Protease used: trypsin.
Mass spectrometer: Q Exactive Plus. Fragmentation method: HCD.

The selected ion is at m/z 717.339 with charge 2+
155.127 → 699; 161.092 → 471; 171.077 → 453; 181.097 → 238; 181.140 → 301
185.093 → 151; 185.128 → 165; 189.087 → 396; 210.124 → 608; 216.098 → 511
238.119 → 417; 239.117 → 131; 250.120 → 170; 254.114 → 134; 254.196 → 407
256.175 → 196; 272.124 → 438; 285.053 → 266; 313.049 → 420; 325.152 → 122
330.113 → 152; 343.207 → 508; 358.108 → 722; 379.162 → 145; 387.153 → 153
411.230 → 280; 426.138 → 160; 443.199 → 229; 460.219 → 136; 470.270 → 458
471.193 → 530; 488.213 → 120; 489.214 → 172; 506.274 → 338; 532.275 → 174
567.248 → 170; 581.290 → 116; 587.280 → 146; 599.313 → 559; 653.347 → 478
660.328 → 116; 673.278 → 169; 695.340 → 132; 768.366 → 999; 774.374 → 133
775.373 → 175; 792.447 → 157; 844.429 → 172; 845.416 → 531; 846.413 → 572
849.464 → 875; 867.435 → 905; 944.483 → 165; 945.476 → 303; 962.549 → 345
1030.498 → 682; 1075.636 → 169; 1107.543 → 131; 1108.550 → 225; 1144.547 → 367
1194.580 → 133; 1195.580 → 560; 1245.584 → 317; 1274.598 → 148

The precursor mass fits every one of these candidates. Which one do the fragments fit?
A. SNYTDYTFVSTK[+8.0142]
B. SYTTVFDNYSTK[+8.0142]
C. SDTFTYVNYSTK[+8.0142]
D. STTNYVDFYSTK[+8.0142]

D - STTNYVDFYSTK[+8.0142]. How many b and y ions does each candidate match? 3 for A, 4 for B, 4 for C and 10 for D.

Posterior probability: 99%
Ion assignments: 155.13 (y1) | 161.09 (a2) | 171.08 (b2-H2O) | 189.09 (b2) | 256.18 (y2) | 272.12 (b3-H2O) | 343.21 (y3) | 379.16 (internal TNY) | 387.15 (b4-NH3) | 506.27 (y4) | 768.37 (y6) | 867.44 (y7) | 1030.50 (y8) | 1144.55 (y9) | 1245.58 (y10)